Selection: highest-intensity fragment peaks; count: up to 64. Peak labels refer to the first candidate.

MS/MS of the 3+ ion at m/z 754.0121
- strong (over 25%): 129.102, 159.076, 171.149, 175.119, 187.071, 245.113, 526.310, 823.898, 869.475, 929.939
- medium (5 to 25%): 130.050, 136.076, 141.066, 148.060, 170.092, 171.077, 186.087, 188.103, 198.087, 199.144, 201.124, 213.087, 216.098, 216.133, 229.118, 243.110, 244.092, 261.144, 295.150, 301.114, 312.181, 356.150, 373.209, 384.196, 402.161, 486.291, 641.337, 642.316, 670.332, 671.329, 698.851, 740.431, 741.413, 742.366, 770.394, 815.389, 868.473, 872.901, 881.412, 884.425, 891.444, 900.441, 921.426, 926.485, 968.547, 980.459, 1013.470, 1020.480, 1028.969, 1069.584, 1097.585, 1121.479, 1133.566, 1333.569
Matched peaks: 175.119: y1; 312.181: y2; 526.310: y4; 641.337: y5; 884.425: y7; 1013.470: y8; 698.851: y11²⁺; 742.366: y12²⁺; 823.898: y13²⁺; 881.412: y14²⁺; 929.939: y15²⁺; 980.459: y16²⁺; 187.071: b2; 301.114: b3; 402.161: b4; 295.150: y2-NH3; 815.389: y13-NH3²⁺; 872.901: y14-NH3²⁺; 921.426: y15-NH3²⁺; 1028.969: y17-NH3²⁺; 159.076: a2; 186.087: int. AN; 188.103: int. NT-CO; 198.087: int. NT-H2O; 201.124: int. SL; 213.087: int. PD; 216.098: int. NT; 244.092: int. EN; 136.076: imm Y
Matches:
1. DANTPDYSLNRENEDTLHR	0.99
PTMs: none; Chemical formula: C92H142N30O37; Monoisotopic mass: 2259.0152 Da; Precursor error: -0.3 ppm; Bond coverage: 13 of 18; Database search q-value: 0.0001; Cleavage: one end was not made by the enzyme; Order taken from the database: D1-A2, L9-R11, N13-E14, T16-L17

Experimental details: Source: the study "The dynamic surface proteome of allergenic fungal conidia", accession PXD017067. For digestion, trypsin was used. Tandem mass spectra were obtained on Q Exactive.